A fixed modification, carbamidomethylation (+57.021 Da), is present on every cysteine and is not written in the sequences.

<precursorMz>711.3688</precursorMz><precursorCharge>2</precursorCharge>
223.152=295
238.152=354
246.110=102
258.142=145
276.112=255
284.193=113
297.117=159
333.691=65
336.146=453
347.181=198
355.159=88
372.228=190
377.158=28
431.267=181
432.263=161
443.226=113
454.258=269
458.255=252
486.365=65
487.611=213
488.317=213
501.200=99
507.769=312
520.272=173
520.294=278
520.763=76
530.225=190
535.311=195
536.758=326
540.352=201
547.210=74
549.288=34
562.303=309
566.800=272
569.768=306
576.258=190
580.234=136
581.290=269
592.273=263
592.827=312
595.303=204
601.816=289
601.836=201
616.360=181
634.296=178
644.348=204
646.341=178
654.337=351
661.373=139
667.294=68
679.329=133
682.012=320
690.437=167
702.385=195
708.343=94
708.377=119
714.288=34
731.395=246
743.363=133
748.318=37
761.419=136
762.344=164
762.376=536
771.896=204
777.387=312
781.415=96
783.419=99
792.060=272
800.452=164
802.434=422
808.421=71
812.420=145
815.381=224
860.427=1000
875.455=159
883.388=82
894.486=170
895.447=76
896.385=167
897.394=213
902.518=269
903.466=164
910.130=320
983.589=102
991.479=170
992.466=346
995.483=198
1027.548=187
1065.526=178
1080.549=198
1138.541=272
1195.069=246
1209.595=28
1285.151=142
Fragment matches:
y4	458.255
y6	646.341
y8	860.427
y9	991.479
y10	1138.541
y10^2	569.768
b3	284.193
b4	431.267
b5	562.303
b6	661.373
y7-18	743.363
ID: GLIFMVDSTVDPK
Probability: 99%
Modifications: none | Monoisotopic mass: 1420.7272 Da | Mass error: -2.9 ppm | Intensity explained: 16% | Bonds covered: 6 of 12 | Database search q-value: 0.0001 | Neutral mass: 1420.723 Da

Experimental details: The sample originates from Saccharomyces cerevisiae. Conditions of this sample: strain: BY4741; material: isolated vacuoles; genotype: vps35 deletion; time: stationary phase. The digest was prepared with trypsin. Instrument of acquisition: timsTOF Pro.